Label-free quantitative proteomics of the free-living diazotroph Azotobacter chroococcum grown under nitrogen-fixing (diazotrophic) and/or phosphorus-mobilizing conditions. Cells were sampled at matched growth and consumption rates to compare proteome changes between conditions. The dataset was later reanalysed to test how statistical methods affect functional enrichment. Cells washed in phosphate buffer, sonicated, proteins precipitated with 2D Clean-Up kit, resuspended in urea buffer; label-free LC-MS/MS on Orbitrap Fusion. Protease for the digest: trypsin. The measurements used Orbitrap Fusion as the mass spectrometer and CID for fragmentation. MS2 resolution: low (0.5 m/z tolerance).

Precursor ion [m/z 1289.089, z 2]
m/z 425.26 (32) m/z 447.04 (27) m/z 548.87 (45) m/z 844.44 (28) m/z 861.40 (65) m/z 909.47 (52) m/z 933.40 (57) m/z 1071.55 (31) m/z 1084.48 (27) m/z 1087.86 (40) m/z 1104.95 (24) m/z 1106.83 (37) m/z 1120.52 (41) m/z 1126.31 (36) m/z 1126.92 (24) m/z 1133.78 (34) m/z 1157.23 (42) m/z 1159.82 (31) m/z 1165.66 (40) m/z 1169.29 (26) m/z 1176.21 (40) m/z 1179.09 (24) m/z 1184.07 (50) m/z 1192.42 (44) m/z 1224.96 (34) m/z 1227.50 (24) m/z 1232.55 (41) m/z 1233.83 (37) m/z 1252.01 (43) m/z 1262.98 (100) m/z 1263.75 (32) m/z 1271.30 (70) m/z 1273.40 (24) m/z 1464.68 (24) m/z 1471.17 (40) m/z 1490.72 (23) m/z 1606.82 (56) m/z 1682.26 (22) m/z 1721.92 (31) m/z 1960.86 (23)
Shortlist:
  TSLTYFSGDDIDAAGSDNKEWER (confidence 60%)
Annotated peaks: 844.44 -> y_6-NH3, 933.40 -> y_17++, 1120.52 -> y_9, 1262.98 -> y_11, 1490.72 -> y_13